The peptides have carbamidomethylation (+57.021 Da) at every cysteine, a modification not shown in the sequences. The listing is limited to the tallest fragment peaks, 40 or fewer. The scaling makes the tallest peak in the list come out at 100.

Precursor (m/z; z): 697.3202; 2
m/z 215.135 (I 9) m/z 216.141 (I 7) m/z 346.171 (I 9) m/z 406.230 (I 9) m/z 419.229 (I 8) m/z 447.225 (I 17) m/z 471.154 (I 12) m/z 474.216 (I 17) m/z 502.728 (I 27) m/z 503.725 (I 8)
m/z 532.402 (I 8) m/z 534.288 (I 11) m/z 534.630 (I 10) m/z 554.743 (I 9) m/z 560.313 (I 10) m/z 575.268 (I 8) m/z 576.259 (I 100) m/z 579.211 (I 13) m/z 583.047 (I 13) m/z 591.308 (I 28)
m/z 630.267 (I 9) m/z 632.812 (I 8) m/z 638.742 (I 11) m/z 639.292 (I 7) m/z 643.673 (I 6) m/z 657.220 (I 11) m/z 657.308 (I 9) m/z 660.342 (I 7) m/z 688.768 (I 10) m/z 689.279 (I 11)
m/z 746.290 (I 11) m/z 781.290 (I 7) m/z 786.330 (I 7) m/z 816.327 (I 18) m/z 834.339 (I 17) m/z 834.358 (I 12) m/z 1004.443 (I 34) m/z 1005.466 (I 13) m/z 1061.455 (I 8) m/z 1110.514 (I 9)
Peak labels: 406.230 y4, 534.288 y5, 591.308 y6, 834.339 y7, 474.216 y8^2, 1004.443 y9, 502.728 y9^2, 576.259 y10^2, 447.225 b4, 560.313 b5, 816.327 y7-18, 215.135 a2, 419.229 a4
Assignment: EIFGLY[+79.9663]GQTTGK
Estimated probability: 0.90
Modifications: phosphorylation on Y6
Mass error: -4.9 ppm
Share of listed intensity explained: 55%
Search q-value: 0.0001
Protein: Small COPII coat GTPase SAR1A (SAR1A, Q9NR31)

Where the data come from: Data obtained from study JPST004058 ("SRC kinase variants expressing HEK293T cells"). The sample was obtained from Homo sapiens. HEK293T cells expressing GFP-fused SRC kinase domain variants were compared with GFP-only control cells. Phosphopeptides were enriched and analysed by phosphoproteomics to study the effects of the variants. Sample conditions: strain: HEK293T; material: cell lysate; extract: TiO2 phosphopeptide enrichment. Cleavage enzyme: trypsin.